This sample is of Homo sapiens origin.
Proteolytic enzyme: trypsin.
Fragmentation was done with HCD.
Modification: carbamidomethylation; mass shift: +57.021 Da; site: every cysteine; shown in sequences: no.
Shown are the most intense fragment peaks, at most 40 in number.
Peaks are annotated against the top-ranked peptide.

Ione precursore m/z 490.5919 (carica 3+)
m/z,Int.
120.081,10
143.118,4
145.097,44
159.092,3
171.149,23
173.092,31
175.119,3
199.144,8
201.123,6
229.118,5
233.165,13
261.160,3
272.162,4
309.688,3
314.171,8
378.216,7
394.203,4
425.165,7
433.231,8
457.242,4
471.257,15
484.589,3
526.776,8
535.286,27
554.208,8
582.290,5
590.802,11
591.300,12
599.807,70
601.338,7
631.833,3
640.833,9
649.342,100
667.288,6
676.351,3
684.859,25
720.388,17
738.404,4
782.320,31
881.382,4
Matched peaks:
175.119: y_1
309.688: y_5²⁺
378.216: y_6²⁺
471.257: y_7²⁺
535.286: y_8²⁺
599.807: y_9²⁺
649.342: y_10²⁺
433.231: y_10³⁺
684.859: y_11²⁺
173.092: b_2
272.162: b_3
601.338: y_5-NH3
738.404: y_6-NH3
526.776: y_8-NH3²⁺
590.802: y_9-H2O²⁺
591.300: y_9-NH3²⁺
640.833: y_10-NH3²⁺
676.351: y_11-NH3²⁺
145.097: a_2
484.589: precursor-H2O³⁺
201.123: internal SL
229.118: internal VE
159.092: imm(W)
Top candidate: TAVEQWHSLRSR [0.99]
PTMs: none
Formula: C63H100N22O19
Precursor mass error: +0.2 ppm
Cleavages seen: 8 of 11
Source protein: Synaptotagmin-17 (SYT17, Q9BSW7)
Position in protein: 449-460
Measured neutral mass: 1468.754 Da
Order not fixed by the main ion series: S8-S11